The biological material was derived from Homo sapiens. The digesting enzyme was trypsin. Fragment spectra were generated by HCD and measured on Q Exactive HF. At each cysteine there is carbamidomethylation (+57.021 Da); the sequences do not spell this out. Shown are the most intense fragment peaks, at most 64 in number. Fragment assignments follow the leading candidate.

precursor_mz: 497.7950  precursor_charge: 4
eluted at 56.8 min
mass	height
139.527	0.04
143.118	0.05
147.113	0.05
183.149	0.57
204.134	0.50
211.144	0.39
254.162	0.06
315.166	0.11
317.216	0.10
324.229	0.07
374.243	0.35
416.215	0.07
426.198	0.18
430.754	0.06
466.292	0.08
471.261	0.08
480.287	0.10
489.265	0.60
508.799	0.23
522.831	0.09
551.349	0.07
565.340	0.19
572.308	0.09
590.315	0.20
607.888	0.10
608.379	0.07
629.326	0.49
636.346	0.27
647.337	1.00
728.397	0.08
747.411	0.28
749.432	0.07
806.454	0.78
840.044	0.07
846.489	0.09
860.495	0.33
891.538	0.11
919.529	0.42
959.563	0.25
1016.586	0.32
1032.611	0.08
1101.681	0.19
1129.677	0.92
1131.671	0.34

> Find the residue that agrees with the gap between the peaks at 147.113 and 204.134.
Here the gap is 57.021, a match for glycine (G) with its residue mass of 57.021.

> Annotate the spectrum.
[(647.337, "y7"), (1129.677, "b11"), (489.265, "y5"), (183.149, "a2"), (204.134, "y2"), (629.326, "y7-H2O"), (211.144, "b2"), (374.243, "y4"), (860.495, "b8"), (636.346, "PRPGEV internal"), (959.563, "b9"), (590.315, "y6"), (565.340, "b11++"), (1101.681, "a11"), (315.166, "y7-H2O++"), (317.216, "y3"), (480.287, "b9++"), (572.308, "y6-H2O"), (728.397, "y8-H2O"), (324.229, "b3"), (430.754, "b8++"), (254.162, "PR internal"), (147.113, "y1")]

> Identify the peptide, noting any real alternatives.
LPIPRPGEVLGLVGTN(deam)GIGK
Est. probability: 0.98